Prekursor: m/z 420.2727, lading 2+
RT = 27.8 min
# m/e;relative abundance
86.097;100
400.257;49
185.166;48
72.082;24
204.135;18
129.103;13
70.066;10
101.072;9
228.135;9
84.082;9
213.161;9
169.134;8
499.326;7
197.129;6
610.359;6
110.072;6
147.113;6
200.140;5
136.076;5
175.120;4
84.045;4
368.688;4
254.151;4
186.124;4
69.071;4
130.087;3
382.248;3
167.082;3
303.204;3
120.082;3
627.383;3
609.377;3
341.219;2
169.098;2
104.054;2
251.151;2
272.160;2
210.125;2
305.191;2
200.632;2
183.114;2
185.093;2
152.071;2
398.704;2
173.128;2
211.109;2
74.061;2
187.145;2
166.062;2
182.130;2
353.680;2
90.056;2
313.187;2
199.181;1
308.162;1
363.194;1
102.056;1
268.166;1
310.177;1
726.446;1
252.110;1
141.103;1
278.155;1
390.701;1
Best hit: IVQVPVGK
ID confidence: secure, 99%
Mass error: +3.8 ppm
Cleavages seen: 6 of 7
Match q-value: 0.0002
Measured neutral mass: 838.531 Da
Ions assigned:
* 70.066 = imm(P)
* 72.082 = imm(V)
* 84.045 = imm(Q-NH3)
* 84.082 = imm(K-NH3)
* 86.097 = imm(L/I)
* 101.072 = imm(Q)
* 129.103 = y1-H2O
* 130.087 = y1-NH3
* 147.113 = y1
* 169.134 = internal-VP-CO
* 185.166 = a2
* 186.124 = y2-H2O
* 197.129 = internal-VP
* 200.140 = internal-VQ-CO
* 200.632 = y4++
* 204.135 = y2
* 213.161 = b2
* 228.135 = internal-VQ
* 254.151 = internal-PVG
* 303.204 = y3
* 341.219 = b3
* 382.248 = y4-H2O
* 400.257 = y4
* 499.326 = y5
* 610.359 = y6-NH3
* 627.383 = y6

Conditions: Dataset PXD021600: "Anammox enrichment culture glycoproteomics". Species in the dataset: Candidatus Kuenenia stuttgartensis and Candidatus Brocadia sapporoensis. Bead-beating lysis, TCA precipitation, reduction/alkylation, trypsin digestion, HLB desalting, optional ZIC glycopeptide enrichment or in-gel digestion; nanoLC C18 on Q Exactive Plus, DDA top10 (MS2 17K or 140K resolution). The sample: material: enrichment culture biomass. The sample was digested using trypsin. Which fragmentation method? HCD.